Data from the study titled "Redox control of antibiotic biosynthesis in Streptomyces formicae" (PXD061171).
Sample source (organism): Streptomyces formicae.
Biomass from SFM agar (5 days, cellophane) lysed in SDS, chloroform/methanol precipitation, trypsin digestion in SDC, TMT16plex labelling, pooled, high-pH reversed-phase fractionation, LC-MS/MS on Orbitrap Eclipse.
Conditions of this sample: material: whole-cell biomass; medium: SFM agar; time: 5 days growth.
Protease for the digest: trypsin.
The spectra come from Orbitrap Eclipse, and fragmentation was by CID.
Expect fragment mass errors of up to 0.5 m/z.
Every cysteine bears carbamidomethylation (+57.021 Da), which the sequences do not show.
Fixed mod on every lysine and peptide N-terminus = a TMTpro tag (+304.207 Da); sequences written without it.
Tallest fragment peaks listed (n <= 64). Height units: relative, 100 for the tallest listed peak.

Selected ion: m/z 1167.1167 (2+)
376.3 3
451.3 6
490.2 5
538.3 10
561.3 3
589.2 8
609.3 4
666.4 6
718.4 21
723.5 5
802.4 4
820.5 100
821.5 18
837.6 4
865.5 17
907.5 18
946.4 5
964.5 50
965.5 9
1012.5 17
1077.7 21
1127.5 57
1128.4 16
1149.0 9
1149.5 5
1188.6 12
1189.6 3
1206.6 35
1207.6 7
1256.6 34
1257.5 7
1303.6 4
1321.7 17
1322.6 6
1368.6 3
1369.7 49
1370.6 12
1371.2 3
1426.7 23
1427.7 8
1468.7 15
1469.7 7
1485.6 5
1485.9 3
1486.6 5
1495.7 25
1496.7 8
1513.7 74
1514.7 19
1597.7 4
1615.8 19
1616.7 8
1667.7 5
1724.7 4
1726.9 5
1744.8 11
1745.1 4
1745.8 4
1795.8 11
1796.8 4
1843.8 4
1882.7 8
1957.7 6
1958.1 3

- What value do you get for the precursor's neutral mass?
  That works out to 2332.219 Da: (m/z − 1.00728) × 2.

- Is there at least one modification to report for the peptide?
  None.

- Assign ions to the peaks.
  451.3 -> y1 +K, 538.3 -> y2 +S, 609.3 -> y3 +A, 666.4 -> y4 +G, 723.5 -> y5 +G, 820.5 -> y6 +P, 907.5 -> y7 +S, 964.5 -> y8 +G, 1077.7 -> y9 +L, 1206.6 -> y10 +E, 1321.7 -> y11 +D, 1468.7 -> y12 +F, 1615.8 -> y13 +F, 1744.8 -> y14 +E, 1843.8 -> y15 +V, 1958.1 -> y16 +N, 376.3 -> b1 +A, 490.2 -> b2 +N, 718.4 -> b4 +VE, 865.5 -> b5 +F, 1012.5 -> b6 +F, 1127.5 -> b7 +D, 1256.6 -> b8 +E, 1369.7 -> b9 +L, 1426.7 -> b10 +G, 1513.7 -> b11 +S, 1667.7 -> b13 +PG, 1795.8 -> b15 +GA, 802.4 -> y6-H2O, 946.4 -> y8-H2O, 1188.6 -> y10-H2O, 1303.6 -> y11-H2O, 1597.7 -> y13-H2O, 1726.9 -> y14-H2O, 1495.7 -> b11-H2O, 561.3 -> a3, 821.5 -> y6 13C, 965.5 -> y8 13C, 1128.4 -> b7 13C, 1207.6 -> y10 13C, 1257.5 -> b8 13C, 1322.6 -> y11 13C, 1370.6 -> b9 13C, 1427.7 -> b10 13C, 1469.7 -> y12 13C, 1514.7 -> b11 13C, 1616.7 -> y13 13C, 1796.8 -> b15 13C

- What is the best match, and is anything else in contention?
  ANVEFFDELGSPGGASK
Probability correct: 99%

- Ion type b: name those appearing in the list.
  b1, b2, b4, b5, b6, b7, b8, b9, b10, b11, b13 and b15.

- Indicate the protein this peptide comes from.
  Ferredoxin (J4032_06010, A0ABY3WHI6), residues 71 to 87; number of other genes with the same peptide: 1.